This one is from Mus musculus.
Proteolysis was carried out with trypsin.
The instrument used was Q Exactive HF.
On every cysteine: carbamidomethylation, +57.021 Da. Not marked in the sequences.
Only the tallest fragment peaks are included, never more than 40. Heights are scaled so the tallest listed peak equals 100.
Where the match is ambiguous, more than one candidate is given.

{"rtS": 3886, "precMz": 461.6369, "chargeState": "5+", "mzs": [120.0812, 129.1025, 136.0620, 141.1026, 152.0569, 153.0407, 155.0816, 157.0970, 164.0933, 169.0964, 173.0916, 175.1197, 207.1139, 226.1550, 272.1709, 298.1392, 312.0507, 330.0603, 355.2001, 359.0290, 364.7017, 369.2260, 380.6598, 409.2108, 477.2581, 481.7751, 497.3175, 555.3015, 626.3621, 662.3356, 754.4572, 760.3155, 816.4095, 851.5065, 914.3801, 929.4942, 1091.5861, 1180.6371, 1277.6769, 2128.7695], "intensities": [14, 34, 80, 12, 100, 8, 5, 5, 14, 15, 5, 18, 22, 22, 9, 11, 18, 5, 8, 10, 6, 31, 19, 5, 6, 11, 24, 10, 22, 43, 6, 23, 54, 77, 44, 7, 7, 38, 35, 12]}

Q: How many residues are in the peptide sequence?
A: The peptide has 20 residues.

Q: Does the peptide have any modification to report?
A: Yes. What should be reported: phosphorylation on S5.

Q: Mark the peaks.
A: 141.1026 [internal-PA-CO] | 155.0816 [internal-PG] | 169.0964 [internal-PA] | 175.1197 [y1] | 226.1550 [internal-PK] | 272.1709 [y2] | 298.1392 [internal-PAE] | 355.2001 [internal-EPK] | 369.2260 [y3] | 380.6598 [b6^2] | 481.7751 [y8-H2O^2] | 497.3175 [y4] | 555.3015 [y9^2] | 626.3621 [y5] | 662.3356 [b6-H3PO4] | 754.4572 [y6] | 760.3155 [b6] | 816.4095 [b8-H3PO4] | 851.5065 [y7] | 914.3801 [b8] | 929.4942 [b9-H3PO4] | 1091.5861 [y9-H2O] | 1180.6371 [y10] | 1277.6769 [y11]

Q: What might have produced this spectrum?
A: IHRAS[+79.9663]DPGLPAEEPKEKPPR
Posterior probability: 99%